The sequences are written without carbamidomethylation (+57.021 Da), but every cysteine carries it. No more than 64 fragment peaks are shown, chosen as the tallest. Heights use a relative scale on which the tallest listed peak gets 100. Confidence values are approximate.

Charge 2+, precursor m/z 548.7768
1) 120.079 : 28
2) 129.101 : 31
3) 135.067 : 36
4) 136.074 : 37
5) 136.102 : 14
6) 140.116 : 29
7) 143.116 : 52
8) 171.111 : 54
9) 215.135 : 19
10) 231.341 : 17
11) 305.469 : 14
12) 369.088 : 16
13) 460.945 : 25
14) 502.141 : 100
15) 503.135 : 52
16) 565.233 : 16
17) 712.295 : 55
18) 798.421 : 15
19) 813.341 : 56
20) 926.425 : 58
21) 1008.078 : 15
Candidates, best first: {"AVLTFETCR": "99%"}
PTMs: only the fixed ones; Elemental formula: C47H77N13O15S; Theoretical neutral mass: 1095.5383 Da; Error: +0.7 ppm; Matched intensity: 46%; Cleavages seen: 4 of 8; Neutral mass: 1095.539 Da; Residues the ladder does not order: A1-V2, E6-R9
Peak identities: 120.079 = imm F | 143.116 = a2 | 171.111 = b2 | 215.135 = internal-LT | 565.233 = y4 | 712.295 = y5 | 813.341 = y6 | 926.425 = y7

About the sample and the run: Recorded for this sample: organism: Nicotiana benthamiana. Proteolysis: trypsin. Measured on Orbitrap Exploris 480 (HCD).